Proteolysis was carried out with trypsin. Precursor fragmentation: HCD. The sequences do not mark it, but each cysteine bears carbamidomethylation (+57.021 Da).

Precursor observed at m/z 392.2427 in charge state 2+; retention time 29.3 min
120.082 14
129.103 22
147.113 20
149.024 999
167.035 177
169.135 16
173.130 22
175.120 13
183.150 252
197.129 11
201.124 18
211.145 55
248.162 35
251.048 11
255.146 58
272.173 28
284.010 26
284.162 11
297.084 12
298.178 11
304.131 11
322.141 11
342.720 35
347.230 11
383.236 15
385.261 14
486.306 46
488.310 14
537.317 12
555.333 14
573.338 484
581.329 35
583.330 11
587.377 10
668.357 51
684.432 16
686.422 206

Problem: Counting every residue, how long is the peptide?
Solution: Residues: 7.

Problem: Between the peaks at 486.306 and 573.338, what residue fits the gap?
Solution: The separation is 87.032, consistent with serine (S) at residue mass 87.032.

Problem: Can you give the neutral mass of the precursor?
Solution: Subtract 1.00728 from the m/z and multiply the result by 2: 782.471 Da.

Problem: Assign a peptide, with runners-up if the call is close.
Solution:
- PLSTLPR (99%)

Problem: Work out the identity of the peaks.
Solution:
int LS-CO	173.13
y1	175.12
a2	183.15
int LS	201.12
b2	211.15
y2-NH3	255.15
y2	272.17
b3	298.18
prec-H2O++	383.24
y3	385.26
y4	486.31
y5-H2O	555.33
y5	573.34
y6	686.42

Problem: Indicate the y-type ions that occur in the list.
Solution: y1, y2, y3, y4, y5 and y6.

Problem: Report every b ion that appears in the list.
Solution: b2 and b3.

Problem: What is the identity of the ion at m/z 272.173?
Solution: m/z 272.173 represents y2, namely the last 2 residues (PR), charge 1+.